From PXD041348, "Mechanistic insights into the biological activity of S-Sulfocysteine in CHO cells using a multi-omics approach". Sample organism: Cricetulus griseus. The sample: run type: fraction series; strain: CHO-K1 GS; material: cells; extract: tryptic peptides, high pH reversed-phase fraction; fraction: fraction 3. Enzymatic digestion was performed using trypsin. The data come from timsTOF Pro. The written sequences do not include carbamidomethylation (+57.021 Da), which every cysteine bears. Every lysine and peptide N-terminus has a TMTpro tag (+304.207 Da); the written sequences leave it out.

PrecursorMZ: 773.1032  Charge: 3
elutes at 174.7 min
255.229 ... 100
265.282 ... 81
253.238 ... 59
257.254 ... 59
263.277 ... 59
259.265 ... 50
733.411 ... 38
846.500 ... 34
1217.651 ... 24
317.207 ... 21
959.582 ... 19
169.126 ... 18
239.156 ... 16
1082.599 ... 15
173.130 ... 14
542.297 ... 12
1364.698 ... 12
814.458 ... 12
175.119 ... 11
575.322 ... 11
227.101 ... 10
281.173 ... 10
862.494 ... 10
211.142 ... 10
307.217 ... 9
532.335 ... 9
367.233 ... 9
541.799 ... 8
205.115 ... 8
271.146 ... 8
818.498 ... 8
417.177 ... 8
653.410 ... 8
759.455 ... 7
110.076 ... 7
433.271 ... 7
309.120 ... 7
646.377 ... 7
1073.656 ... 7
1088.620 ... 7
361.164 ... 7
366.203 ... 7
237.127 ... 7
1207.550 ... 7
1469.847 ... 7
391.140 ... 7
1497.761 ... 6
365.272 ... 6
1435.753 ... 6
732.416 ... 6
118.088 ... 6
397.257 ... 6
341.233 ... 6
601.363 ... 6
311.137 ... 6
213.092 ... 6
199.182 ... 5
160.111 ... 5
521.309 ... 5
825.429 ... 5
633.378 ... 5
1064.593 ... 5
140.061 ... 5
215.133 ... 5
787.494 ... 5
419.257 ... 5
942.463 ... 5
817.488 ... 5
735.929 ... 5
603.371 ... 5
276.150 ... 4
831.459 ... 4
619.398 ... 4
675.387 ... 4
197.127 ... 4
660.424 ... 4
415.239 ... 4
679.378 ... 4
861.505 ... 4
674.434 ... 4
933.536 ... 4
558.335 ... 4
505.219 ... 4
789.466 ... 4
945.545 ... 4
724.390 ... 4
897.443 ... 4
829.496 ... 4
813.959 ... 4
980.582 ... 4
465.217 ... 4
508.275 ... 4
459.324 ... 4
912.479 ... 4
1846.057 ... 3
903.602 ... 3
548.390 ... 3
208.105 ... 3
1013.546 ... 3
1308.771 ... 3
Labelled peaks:
ion	m/z
y1 +V	118.088
y2 +S	205.115
b2 +GG	419.257
b3 +I	532.335
b5 +SN	733.411
b6 +I	846.500
b7 +L	959.582
b8 +E	1088.620
b9 +E	1217.651
b10 +M[Oxidation]	1364.698
b4-H2O	601.363
a6	818.498
Proposed peptides:
1. GGISNILEEM[Oxidation]VVQPLLVSV | high, 85%
Calculated mass: 2316.2935 Da
Precursor mass error: -2.5 ppm
Explained intensity: 16%
Measured neutral mass: 2316.288 Da
Cleavage: one end was not made by the enzyme
Order not fixed by the main ion series: G1-G2, S4-N5, V11-V17